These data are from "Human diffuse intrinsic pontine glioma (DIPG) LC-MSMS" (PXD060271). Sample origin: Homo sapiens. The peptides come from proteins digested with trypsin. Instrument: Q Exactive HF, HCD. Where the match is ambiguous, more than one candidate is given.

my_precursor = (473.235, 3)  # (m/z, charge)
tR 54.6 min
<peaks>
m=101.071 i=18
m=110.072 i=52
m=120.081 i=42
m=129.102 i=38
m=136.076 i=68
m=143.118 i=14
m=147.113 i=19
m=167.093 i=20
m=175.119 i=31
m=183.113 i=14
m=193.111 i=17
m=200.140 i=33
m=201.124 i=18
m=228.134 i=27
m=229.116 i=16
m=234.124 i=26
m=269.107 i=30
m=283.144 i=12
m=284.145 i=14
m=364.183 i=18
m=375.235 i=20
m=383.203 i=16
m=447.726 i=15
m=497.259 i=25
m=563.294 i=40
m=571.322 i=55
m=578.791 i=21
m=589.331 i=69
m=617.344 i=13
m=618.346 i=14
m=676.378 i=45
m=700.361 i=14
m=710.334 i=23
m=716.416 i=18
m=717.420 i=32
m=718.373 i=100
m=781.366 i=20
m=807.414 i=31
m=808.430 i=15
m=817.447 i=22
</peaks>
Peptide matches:
1. NFYVEH(cam)PEVAR [85%]
2. another sequence or form [15%]
Theoretical neutral mass: 1416.6786 Da
Observed mass: 1416.683 Da
Identified fragments: 175.12: y1; 571.32: y5; 383.20: y6(2+); 447.73: y7(2+); 497.26: y8(2+); 578.79: y9(2+); 234.12: a2; 110.07: imm. H; 120.08: imm. F; 136.08: imm. Y